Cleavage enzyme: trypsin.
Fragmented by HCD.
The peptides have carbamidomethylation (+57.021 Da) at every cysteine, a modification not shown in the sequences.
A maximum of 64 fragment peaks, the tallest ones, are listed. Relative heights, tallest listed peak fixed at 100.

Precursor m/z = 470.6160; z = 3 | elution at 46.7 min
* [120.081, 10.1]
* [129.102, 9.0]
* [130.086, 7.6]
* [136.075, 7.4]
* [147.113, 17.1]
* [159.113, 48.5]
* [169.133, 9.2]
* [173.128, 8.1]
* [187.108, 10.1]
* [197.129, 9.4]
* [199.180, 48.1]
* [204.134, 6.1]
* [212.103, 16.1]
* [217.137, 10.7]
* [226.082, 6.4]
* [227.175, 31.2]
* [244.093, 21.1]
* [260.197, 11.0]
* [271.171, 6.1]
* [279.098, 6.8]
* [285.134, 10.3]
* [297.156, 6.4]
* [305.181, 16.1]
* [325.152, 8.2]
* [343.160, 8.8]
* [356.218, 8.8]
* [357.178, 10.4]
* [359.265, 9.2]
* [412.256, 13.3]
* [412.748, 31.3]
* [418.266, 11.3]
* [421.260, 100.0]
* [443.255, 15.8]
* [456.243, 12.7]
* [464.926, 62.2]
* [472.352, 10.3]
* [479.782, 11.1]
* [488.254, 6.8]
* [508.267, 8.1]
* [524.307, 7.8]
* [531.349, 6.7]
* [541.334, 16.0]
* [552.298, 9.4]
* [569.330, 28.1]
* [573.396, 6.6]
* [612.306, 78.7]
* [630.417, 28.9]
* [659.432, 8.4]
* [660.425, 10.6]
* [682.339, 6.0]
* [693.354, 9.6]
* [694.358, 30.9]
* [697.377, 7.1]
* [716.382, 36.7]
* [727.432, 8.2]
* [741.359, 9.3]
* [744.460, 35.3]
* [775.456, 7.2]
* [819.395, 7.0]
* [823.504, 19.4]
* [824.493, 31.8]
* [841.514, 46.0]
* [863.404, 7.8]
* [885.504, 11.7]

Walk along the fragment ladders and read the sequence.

The precursor sits at m/z 470.6160 with charge 3+, so the neutral mass is 1408.826 Da.

The y series goes from the C-terminus, and its starting value is water plus a proton (19.018):
y1 147.113: +128.095 = K
y2 260.197: +113.084 = L/I
y3 359.265: +99.068 = V
y4 472.352: +113.087 = L/I
y5 573.396: +101.044 = T
y6 630.417: +57.021 = G
y7 744.460: +114.043 = N
y8 841.514: +97.054 = P
How far from the last y ion to MH+? 568.32 = an unread stretch

b series, N-terminal end first, starting from the mass of a proton (1.007):
b2 227.175: +226.168 = a mass that would fit L/I + L/I
b3 356.218: +129.043 = E
b5 569.330: +213.112 = possibly G + R, or N + V

Sequence with mass gaps: {226.168}E{213.112}PNGTLVLK. Any L could be I.

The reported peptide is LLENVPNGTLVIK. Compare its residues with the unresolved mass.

LL accounts for the 226.168 gap (calc. 226.168).
NV accounts for the 213.112 gap (calc. 213.111).
Total: 1408.829 Da calculated, 1408.826 Da from the precursor.

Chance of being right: 99%
Annotated peaks: 147.113 [y1+] | 260.197 [y2+] | 359.265 [y3+] | 472.352 [y4+] | 573.396 [y5+] | 630.417 [y6+] | 744.460 [y7+] | 841.514 [y8+] | 421.260 [y8++] | 227.175 [b2+] | 356.218 [b3+] | 569.330 [b5+] | 129.102 [y1-H2O+] | 130.086 [y1-NH3+] | 727.432 [y7-NH3+] | 823.504 [y8-H2O+] | 824.493 [y8-NH3+] | 412.256 [y8-H2O++] | 412.748 [y8-NH3++] | 552.298 [b5-NH3+] | 199.180 [a2+] | 541.334 [a5+] | 169.133 [VP-CO internal] | 197.129 [VP internal] | 212.103 [PN internal] | 226.082 [EN-H2O internal] | 244.093 [EN internal] | 325.152 [ENV-H2O internal] | 343.160 [ENV internal] | 357.178 [LEN internal] | 456.243 [LENV internal]